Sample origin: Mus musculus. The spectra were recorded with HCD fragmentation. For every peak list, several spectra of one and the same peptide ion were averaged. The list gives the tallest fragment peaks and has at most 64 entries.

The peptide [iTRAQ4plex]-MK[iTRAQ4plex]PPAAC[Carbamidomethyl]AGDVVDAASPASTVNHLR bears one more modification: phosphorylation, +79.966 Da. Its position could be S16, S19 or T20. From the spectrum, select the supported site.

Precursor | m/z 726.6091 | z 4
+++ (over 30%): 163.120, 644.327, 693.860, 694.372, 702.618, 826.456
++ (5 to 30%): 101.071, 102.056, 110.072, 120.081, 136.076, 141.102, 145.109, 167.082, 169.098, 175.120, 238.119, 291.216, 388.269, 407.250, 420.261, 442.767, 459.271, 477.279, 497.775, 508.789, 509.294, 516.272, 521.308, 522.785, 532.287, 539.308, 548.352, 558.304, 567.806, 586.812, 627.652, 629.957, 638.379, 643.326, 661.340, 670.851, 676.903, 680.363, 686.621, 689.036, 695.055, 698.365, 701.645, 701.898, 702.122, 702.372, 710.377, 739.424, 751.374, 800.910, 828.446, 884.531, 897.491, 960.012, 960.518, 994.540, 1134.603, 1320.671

ion(s): y9 2+ at 497.775, y7 at 826.456 and y8 at 897.491 | fits: S16 | does not fit: S19. The site that agrees with y9 2+ at 497.775, y7 at 826.456 and y8 at 897.491 is S16 and not T20. The site of modification is S16; the peptide is [iTRAQ4plex]-MK[iTRAQ4plex]PPAAC[Carbamidomethyl]AGDVVDAAS[Phospho]PASTVNHLR.

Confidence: 99%
Peaks accounted for: y1 (175.120) | y4 (539.308) | y5 (638.379) | y6 (739.424) | y7 (826.456) | y8 (897.491) | y9 (994.540) | y9 2+ (497.775) | b2 (548.352) | b5 2+ (407.250) | b6 (884.531) | b6 2+ (442.767) | b7 2+ (522.785) | b8 2+ (558.304) | b9 2+ (586.812) | b10 2+ (644.327) | b11 2+ (693.860) | b13 2+ (800.910) | y10-H3PO4 2+ (532.287) | y11-H3PO4 (1134.603) | y11-H3PO4 2+ (567.806) | y13-H3PO4 (1320.671) | y14-H3PO4 2+ (710.377) | p-H3PO4 4+ (702.122) | int. PA-CO (141.102) | int. PA (169.098) | imm(H) (110.072) | tag ion (145.109) | p-H3PO4 4+ M+1 (702.372) | p-H3PO4 4+ M+2 (702.618)